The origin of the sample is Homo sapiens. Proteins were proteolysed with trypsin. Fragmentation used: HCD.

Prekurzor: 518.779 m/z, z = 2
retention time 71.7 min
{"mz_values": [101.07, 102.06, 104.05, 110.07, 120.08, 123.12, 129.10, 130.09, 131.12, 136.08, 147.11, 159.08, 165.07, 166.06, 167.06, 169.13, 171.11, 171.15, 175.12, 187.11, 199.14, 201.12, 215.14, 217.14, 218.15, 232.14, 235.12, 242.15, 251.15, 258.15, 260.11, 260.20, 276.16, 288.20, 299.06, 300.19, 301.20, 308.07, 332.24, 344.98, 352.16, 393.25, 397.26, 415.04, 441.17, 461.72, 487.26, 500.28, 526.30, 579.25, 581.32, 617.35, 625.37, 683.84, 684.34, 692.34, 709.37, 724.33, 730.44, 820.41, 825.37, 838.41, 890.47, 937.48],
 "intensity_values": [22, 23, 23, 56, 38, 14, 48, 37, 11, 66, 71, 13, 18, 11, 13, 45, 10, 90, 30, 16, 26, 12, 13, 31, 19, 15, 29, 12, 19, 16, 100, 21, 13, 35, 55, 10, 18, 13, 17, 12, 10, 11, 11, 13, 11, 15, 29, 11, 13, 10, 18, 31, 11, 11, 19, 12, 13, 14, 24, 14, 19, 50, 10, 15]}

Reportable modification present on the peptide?
No modifications to list.

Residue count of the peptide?
9 residues in total.

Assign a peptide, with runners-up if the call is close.
VVEQGMFVK [very high, 99%]

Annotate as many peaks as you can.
{"a2": 171.15, "y1": 147.11, "y7": 838.41, "y1-H2O": 129.10, "immonium F": 120.08, "y1-NH3": 130.09, "b2": 199.14, "immonium E": 102.06, "immonium M": 104.05, "immonium Q": 101.07, "y5": 581.32, "y8": 937.48, "y7-H2O": 820.41, "y6": 709.37, "y6-NH3": 692.34, "y3": 393.25, "a3": 300.19}